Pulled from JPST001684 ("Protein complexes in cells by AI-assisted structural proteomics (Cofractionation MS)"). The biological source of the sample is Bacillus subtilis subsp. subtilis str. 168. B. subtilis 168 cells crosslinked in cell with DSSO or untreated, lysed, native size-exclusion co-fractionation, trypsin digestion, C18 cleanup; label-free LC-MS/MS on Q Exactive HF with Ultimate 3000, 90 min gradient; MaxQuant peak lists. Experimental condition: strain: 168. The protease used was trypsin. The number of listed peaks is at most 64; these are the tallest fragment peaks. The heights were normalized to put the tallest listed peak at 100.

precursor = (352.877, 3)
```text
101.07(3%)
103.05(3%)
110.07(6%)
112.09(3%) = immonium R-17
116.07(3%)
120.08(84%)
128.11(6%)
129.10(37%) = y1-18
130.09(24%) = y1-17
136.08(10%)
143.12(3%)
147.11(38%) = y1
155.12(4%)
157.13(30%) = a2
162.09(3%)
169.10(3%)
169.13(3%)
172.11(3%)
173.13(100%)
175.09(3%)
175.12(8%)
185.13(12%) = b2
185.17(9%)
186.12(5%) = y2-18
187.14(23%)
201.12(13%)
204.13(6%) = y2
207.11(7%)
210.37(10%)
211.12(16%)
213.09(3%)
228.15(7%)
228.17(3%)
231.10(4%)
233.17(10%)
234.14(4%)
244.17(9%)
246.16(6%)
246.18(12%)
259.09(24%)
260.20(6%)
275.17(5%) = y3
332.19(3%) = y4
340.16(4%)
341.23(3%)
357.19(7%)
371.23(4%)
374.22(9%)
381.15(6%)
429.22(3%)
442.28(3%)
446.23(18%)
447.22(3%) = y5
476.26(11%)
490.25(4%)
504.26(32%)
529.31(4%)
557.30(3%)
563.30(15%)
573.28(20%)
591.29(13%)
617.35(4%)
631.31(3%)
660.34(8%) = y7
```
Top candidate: IAIVGRN[+0.9840]GAGK
Assignment confidence: 0.98
Runners-up: none found
Modified residues: deamidation on N7; Molecular formula: C45H81N15O14; Share of listed intensity explained: 23%; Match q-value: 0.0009; Protein: Putative ATP-binding protein YdiF (ydiF, O05519)